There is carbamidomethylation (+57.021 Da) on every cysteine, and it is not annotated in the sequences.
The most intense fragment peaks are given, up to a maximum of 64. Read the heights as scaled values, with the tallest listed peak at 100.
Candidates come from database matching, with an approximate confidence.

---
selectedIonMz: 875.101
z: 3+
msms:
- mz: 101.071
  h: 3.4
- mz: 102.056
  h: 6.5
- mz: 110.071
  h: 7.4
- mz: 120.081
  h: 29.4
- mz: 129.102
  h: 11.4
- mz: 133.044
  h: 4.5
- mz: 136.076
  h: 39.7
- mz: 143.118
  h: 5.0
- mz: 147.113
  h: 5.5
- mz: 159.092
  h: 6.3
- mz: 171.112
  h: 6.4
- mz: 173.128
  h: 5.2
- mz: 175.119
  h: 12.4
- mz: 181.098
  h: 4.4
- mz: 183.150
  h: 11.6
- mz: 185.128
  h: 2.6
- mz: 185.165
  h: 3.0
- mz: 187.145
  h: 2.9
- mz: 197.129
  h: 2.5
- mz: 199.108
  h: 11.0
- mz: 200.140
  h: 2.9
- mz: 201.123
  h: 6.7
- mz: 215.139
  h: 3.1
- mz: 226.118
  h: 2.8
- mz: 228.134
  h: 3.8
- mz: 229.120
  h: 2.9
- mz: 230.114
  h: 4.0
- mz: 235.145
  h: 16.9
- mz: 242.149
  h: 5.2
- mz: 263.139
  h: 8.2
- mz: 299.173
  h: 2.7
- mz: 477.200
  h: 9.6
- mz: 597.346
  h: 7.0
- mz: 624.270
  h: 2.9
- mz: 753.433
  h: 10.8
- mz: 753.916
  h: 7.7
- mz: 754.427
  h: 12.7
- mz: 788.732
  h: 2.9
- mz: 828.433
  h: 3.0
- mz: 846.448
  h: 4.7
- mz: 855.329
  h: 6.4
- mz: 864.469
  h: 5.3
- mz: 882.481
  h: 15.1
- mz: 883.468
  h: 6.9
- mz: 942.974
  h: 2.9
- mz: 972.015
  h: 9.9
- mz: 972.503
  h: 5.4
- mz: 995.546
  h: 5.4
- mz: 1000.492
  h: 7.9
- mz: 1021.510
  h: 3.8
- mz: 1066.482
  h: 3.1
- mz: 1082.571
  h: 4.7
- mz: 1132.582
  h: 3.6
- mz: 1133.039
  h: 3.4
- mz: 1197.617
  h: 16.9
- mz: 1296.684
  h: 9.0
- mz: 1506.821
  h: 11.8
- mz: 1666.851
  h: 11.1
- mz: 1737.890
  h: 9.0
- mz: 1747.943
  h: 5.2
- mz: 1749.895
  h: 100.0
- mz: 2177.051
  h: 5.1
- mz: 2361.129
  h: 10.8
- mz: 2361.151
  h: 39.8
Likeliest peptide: VYPTYDFACPIVDSIEGVTHALR (prob. 0.99)
Modifications: only the fixed ones
Elemental formula: C119H179N29O36S
Calculated mass: 2622.2788 Da
Share of listed intensity explained: 54%
Bond coverage: 14 of 22
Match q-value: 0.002
Precursor neutral mass: 2622.281 Da
Order not shown by the fragments: V1-Y2, P3-Y5, P10-I11, D13-S14, G17-V18, T19-H20, A21-L22
Assignments:
- 102.056: Imm-E
- 110.071: Imm-H
- 120.081: Imm-F
- 133.044: Imm-C(cam)
- 136.076: Imm-Y
- 171.112: int PT-CO
- 173.128: int SI-CO
- 175.119: y1
- 181.098: int PT-H2O
- 185.128: int AL
- 199.108: int PT
- 201.123: int SI
- 235.145: a2
- 263.139: b2
- 299.173: y5^2+
- 597.346: y5
- 753.433: y7
- 753.916: y14^2+
- 864.469: y8-H2O
- 882.481: y8
- 942.974: y17^2+
- 995.546: y9
- 1000.492: y18^2+
- 1133.039: b20^2+
- 1197.617: y11
- 1296.684: y12
- 1506.821: y14
- 1666.851: y15
- 1737.890: y16
- 2361.151: y21

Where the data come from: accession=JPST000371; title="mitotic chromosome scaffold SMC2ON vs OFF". Material from Gallus gallus was analysed. Recorded for this sample: material: mitotic chromosome scaffold; silac mix: SMC2 on versus SMC2 off. Proteins were subjected to digestion with trypsin. Instrument | LTQ Orbitrap Velos.